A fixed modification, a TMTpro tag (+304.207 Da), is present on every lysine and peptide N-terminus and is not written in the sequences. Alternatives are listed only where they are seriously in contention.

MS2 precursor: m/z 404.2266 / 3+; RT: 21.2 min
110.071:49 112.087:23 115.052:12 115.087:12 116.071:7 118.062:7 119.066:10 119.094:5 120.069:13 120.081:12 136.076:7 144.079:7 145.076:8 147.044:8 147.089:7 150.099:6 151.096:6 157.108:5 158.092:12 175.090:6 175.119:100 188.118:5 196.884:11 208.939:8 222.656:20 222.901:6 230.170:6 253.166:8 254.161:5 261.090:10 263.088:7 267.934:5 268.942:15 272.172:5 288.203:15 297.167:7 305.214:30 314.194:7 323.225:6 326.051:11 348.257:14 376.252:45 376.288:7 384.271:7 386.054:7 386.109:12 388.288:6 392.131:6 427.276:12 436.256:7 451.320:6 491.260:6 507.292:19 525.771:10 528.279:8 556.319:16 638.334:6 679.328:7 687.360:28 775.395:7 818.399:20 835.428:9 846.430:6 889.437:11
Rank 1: AMMEIRR
Assignment confidence: firm, 99%
PTMs: only the fixed ones; Chemical formula: C44[13C]7H92N14[15N]2O13S2; Error: -5.5 ppm; Cleavages seen: 5 of 6; Protein match: Probable ATP-dependent RNA helicase DHX37 (DHX37, Q8IY37); Protein positions: 884-890; Observed mass: 1209.658 Da; Stretches of unproven order: I5-R6
Peak identities:
175.119  y1+
222.656  y3++
835.428  y6+
376.252  b1+
507.292  b2+
638.334  b3+
157.108  y1-H2O+
158.092  y1-NH3+
314.194  y2-NH3+
427.276  y3-NH3+
556.319  y4-NH3+
687.360  y5-NH3+
818.399  y6-NH3+
348.257  a1+
392.131  int MME
112.087  immonium R-NH3
305.214  cleaved tag

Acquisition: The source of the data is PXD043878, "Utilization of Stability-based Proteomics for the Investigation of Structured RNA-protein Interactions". The sample was obtained from Homo sapiens. Experimental condition: strain: LNCaP; material: nuclear lysate. Digestion: trypsin. Note that the data were acquired on Orbitrap Exploris 480 with HCD fragmentation.